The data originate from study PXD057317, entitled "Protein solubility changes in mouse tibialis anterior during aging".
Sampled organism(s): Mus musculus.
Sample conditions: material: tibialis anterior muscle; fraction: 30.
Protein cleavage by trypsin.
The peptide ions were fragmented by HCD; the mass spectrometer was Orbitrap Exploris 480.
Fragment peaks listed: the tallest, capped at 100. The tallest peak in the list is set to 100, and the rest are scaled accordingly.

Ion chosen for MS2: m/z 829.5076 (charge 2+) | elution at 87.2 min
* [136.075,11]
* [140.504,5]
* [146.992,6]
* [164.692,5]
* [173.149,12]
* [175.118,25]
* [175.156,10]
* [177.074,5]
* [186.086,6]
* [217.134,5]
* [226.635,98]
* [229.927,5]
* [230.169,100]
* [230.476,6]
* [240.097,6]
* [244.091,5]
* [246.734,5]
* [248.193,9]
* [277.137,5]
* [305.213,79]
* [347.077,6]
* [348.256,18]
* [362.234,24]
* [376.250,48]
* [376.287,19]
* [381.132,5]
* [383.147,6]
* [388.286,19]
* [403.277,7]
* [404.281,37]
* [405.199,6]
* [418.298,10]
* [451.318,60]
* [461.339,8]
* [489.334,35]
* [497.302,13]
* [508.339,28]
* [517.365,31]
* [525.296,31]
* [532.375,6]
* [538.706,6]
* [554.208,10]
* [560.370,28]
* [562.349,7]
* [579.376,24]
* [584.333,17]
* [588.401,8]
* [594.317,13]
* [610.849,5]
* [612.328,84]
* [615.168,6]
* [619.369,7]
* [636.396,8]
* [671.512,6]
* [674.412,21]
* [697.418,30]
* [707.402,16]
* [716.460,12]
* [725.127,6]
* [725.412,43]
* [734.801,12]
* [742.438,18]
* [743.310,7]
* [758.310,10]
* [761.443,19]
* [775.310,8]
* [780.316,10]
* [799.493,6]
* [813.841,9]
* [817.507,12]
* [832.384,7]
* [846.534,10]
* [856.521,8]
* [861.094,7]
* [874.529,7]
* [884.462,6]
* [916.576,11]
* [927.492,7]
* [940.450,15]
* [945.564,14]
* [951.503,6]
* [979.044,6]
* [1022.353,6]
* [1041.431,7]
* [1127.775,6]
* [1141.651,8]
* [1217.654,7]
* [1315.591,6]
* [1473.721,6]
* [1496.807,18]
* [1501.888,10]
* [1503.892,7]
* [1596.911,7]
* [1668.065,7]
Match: [TMTpro]-VIAQTVYGAK[TMTpro] - firm
Formula: C64[13C]14H130N14[15N]4O20
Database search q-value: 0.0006
Source protein: Monofunctional C1-tetrahydrofolate synthase, mitochondrial (Mthfd1l, Q3V3R1)
Location: 870-879
Protein's organism: Mus musculus
Observed mass: 1657.001 Da
Matched peaks: y1 (451.318) | y3 (579.376) | y4 (742.438) | y8 (1141.651) | b1 (404.281) | b2 (517.365) | b3 (588.401) | b4 (716.460) | b5 (817.507) | b6 (916.576) | y3-NH3 (562.349) | y4-NH3 (725.412) | b5-H2O (799.493) | a1 (376.287) | immonium Y (136.075) | whole tag (305.213)